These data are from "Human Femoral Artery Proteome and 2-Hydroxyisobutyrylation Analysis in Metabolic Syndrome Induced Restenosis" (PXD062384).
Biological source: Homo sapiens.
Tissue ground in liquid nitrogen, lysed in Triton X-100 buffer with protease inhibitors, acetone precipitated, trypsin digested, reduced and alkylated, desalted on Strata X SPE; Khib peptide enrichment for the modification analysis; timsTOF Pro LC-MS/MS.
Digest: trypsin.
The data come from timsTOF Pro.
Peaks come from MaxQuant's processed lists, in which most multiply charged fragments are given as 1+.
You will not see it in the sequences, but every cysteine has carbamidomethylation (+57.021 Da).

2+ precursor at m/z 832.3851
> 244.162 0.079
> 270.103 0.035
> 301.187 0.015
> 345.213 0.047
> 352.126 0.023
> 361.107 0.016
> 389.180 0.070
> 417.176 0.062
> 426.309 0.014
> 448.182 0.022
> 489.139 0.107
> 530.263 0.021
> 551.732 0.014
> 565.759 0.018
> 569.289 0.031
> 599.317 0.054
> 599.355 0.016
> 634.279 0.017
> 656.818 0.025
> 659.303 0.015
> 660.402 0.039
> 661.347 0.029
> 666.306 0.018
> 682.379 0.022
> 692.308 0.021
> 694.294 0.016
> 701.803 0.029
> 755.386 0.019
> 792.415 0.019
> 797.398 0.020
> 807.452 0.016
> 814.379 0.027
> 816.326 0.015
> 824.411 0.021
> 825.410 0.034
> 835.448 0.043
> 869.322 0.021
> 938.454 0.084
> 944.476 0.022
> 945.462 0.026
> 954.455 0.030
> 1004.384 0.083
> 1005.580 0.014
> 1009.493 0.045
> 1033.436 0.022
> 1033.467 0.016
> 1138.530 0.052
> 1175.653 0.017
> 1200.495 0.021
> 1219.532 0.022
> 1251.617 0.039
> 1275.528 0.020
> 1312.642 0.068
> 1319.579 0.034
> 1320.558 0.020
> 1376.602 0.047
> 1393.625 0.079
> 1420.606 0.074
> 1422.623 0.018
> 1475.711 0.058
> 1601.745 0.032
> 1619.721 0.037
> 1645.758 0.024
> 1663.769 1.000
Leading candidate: GMYDGPVFDLTTTPK with a sodium ion in place of a proton (+21.982 Da) (unlocalised)
Estimated confidence: 0.90
Also possible: none close
Protein match: Dihydropyrimidinase-related protein 3 (DPYSL3, Q14195)
Fragment annotation:
244.16,y2+
345.21,y3+
352.13,b3+
599.32,y11++
656.82,y12++
660.40,y6+
797.40,y7+
944.48,y8+
1004.38,b9+
1200.50,b11-H2O+
1312.64,y12+
1319.58,b12+
1420.61,b13+
1475.71,y13+
1663.77,precursor+